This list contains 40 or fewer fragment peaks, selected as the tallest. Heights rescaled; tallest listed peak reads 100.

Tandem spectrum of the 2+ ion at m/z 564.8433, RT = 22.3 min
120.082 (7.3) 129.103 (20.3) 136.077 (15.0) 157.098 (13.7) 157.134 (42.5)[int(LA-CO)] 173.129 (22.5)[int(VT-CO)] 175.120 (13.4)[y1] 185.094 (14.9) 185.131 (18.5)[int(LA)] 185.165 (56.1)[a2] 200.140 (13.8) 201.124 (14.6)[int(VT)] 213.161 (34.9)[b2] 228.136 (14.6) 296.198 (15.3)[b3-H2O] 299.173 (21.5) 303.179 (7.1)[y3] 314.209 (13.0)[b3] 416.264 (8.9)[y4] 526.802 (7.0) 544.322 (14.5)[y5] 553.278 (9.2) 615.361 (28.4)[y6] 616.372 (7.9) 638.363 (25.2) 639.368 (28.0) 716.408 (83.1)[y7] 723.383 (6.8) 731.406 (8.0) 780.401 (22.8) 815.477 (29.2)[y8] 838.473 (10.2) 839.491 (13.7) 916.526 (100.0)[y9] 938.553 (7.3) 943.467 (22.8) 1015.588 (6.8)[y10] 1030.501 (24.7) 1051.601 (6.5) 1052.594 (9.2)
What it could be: {"LVTVTAQLAGR": "99%"}
Modifications: none | Chemical formula: C49H89N15O15 | Error: +5.1 ppm | Share of listed intensity explained: 61% | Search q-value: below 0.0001 | Source protein: Hydrophobic/amphiphilic exporter-1, HAE1 family (SAMN02745219_02166, A0A1M6I0K6) | Observed mass: 1127.672 Da

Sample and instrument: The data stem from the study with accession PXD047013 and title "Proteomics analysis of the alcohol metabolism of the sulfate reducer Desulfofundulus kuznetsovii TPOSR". Taxonomy: Desulfofundulus sp. TPOSR. Cell pellets sonicated in Tris-HCl, reduced (DTT), denatured (urea), alkylated (acrylamide), protein aggregation capture on magnetic beads, trypsin digestion, C8 cleanup; nanoLC C18 50 min gradient, Orbitrap Exploris 480 MS/MS, label-free quantification. Conditions of this sample: strain: TPOSR (DSM 110707); genome: GCF_011393055.1; material: cells; treatment: lactate (20 mM) as electron donor; time: mid-exponential phase. Protease for the digest: trypsin. Setup: Orbitrap Exploris 480, HCD.